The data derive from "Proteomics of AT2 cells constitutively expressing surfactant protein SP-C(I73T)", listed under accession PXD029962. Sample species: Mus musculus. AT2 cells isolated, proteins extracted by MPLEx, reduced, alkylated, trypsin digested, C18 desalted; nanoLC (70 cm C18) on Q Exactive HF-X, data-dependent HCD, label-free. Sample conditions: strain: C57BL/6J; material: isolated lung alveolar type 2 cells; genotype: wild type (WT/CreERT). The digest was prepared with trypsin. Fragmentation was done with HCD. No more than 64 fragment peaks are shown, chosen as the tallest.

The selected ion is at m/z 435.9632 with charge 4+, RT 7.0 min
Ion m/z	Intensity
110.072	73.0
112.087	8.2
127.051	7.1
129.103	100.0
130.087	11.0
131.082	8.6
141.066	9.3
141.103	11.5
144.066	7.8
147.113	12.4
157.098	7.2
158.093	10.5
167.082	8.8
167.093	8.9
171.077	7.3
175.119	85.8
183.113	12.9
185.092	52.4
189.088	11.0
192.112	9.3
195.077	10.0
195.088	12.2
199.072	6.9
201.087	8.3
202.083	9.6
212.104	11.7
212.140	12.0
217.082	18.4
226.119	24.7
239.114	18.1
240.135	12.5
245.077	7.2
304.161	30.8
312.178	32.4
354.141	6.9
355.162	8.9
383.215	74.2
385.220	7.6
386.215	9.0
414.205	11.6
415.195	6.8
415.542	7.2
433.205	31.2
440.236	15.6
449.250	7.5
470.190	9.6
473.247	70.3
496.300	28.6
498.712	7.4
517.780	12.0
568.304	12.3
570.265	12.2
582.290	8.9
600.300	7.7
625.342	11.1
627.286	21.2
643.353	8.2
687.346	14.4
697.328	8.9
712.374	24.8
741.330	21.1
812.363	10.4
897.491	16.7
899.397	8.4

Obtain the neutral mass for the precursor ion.
Result 1739.824 Da; calc: (m/z − 1.00728) × 4.

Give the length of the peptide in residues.
15 residues long.

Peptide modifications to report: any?
No reportable modification.

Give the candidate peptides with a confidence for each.
KDENKLNSANGHEER - high

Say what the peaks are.
y1+ (175.119) | y2+ (304.161) | y3+ (433.205) | y4+ (570.265) | y5+ (627.286) | y6+ (741.330) | y7+ (812.363) | y8+ (899.397) | y1-NH3+ (158.093) | y3-H2O+ (415.195) | y9-NH3++ (498.712) | b2-H2O+ (226.119) | b3-H2O+ (355.162) | b4-NH3+ (470.190) | imm(H) (110.072) | imm(R-NH3) (112.087)

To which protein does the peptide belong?
RNA-binding protein 39 (Rbm39, Q8VH51), residues 17 to 31.